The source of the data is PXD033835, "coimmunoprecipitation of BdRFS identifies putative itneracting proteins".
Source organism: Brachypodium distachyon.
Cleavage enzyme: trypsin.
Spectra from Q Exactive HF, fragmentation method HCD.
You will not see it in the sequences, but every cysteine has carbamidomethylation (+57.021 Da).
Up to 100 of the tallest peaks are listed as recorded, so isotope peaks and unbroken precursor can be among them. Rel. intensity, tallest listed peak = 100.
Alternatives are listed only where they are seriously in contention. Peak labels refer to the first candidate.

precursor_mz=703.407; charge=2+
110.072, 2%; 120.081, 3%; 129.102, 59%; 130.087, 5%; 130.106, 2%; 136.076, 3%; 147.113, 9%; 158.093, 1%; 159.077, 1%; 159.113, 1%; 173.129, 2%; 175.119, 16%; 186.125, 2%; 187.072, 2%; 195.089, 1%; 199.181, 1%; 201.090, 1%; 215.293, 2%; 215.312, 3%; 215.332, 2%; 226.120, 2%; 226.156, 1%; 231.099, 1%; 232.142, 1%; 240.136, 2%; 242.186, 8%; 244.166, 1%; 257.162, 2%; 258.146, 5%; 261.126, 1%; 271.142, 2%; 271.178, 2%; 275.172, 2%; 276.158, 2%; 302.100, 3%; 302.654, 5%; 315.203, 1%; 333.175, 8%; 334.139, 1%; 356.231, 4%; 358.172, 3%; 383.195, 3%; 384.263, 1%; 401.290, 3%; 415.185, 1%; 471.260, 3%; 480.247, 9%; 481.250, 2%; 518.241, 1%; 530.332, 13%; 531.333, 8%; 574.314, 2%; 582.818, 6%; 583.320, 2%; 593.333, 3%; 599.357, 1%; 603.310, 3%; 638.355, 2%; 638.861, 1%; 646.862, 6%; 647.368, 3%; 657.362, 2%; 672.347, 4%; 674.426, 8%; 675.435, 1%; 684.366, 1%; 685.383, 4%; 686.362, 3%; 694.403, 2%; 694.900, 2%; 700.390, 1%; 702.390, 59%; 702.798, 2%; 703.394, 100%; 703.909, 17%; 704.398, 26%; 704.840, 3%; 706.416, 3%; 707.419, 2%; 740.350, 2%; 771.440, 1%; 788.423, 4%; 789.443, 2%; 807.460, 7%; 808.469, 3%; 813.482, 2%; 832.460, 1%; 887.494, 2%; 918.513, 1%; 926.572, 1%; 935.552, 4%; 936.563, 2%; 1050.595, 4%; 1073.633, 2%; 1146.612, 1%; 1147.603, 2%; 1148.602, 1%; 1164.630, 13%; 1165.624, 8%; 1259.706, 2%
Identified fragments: y1+ (147.113) | y2+ (276.158) | y3+ (333.175) | y4+ (480.247) | y5+ (593.333) | y6+ (706.416) | y7+ (807.460) | y8+ (935.552) | y9+ (1050.595) | y10+ (1164.630) | y10++ (582.818) | y11++ (646.862) | b2+ (242.186) | b3+ (356.231) | b4+ (471.260) | b5+ (599.357) | b6+ (700.390) | b7+ (813.482) | b8+ (926.572) | b9+ (1073.633) | b11+ (1259.706) | y1-H2O+ (129.102) | y1-NH3+ (130.087) | y2-H2O+ (258.146) | y7-H2O+ (789.443) | y8-NH3+ (918.513) | y10-H2O+ (1146.612) | y10-NH3+ (1147.603) | y10-NH3++ (574.314) | y11-NH3++ (638.355) | precursor-H2O++ (694.403) | precursor-NH3++ (694.900) | int. FGE (334.139) | int. KND (358.172) | imm(F) (120.081) | y1-H2O+ isotope (130.106) | y4+ isotope (481.250) | y10++ isotope (583.320) | y11-NH3++ isotope (638.861) | y11++ isotope (647.368) | y6+ isotope (707.419) | y7+ isotope (808.469) | y8+ isotope (936.563) | y10-NH3+ isotope (1148.602) | y10+ isotope (1165.624)
Putative peptide: LKNDKTLLFGEK
Estimated confidence: almost certain
Alternatives: nothing close
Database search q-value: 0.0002
Source protein: Glyceraldehyde-3-phosphate dehydrogenase (LOC100845915, I1I0M3)
Protein positions: 63-74